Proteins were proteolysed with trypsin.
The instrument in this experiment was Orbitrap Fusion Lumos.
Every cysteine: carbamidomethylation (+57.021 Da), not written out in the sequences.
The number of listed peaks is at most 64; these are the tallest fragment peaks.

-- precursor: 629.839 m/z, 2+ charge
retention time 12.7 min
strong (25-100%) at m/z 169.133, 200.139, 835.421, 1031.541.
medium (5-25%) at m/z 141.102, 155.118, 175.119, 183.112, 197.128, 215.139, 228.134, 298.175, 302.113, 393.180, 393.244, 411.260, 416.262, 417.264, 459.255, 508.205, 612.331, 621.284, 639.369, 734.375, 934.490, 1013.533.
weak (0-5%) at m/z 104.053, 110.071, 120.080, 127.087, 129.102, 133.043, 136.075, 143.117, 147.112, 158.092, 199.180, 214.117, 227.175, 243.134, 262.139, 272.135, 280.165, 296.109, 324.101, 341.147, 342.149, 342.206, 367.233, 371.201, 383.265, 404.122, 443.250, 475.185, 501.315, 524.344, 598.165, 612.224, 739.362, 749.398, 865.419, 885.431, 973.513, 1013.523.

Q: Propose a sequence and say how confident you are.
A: NIPVTLIDMDK
Confidence in the match: firm

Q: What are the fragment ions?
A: 104.05 = M immonium, 129.10 = y1-H2O, 147.11 = y1, 169.13 = internal PV-CO, 197.13 = internal PV, 199.18 = internal LI-CO, 200.14 = a2, 215.14 = internal TL, 227.18 = internal LI, 228.13 = b2, 262.14 = y2, 280.17 = internal PVT-H2O, 298.18 = internal PVT, 393.18 = y3, 411.26 = internal IPVT, 443.25 = internal TLID, 475.19 = internal IDMD, 508.21 = y4, 524.34 = internal PVTLI, 621.28 = y5, 639.37 = internal PVTLID, 734.38 = y6, 835.42 = y7, 934.49 = y8, 1013.53 = y9-H2O, 1031.54 = y9

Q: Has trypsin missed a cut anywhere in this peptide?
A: Zero missed sites.

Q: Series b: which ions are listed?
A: b2.

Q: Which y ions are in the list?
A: y1, y2, y3, y4, y5, y6, y7, y8 and y9.

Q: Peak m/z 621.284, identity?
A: m/z 621.284 is labelled y5, which refers to the last 5 residues (IDMDK), charge 1+.